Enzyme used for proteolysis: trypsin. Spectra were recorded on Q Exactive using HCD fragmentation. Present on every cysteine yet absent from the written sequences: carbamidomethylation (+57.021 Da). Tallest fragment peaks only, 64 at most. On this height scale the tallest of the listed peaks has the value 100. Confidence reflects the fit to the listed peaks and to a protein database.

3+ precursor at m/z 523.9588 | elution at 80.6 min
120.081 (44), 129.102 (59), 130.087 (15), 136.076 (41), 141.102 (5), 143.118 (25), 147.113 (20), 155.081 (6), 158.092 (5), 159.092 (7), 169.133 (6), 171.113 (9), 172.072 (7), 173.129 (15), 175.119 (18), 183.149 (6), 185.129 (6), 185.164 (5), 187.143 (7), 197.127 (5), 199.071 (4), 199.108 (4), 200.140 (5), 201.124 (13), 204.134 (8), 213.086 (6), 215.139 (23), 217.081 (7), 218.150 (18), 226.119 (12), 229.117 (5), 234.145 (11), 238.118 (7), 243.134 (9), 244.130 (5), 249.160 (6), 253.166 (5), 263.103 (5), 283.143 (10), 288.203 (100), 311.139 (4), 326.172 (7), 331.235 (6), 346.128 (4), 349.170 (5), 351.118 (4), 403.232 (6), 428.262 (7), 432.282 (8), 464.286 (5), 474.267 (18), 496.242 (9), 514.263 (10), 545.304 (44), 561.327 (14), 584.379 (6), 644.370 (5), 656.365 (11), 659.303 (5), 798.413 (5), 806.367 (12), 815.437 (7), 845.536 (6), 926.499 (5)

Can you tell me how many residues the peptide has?
15 residues.

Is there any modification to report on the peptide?
No, none to report.

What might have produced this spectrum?
GIDKELVGNVAADIR 99%

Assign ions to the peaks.
y1 at 175.119, y2 at 288.203, y3 at 403.232, y4 at 474.267, y5 at 545.304, y6 at 644.370, y8 at 815.437, b2 at 171.113, b6 at 656.365, b9 at 926.499, y1-NH3 at 158.092, y8-NH3 at 798.413, b4-NH3^2 at 199.108, a2 at 143.118
Apparently also in the isolation window: LEFYFDSK/2 at m/z 524.75, with y1 at 147.113, y2 at 234.145, b2 at 243.134, y3 at 349.170, y4 at 496.242, y5 at 659.303, y6 at 806.367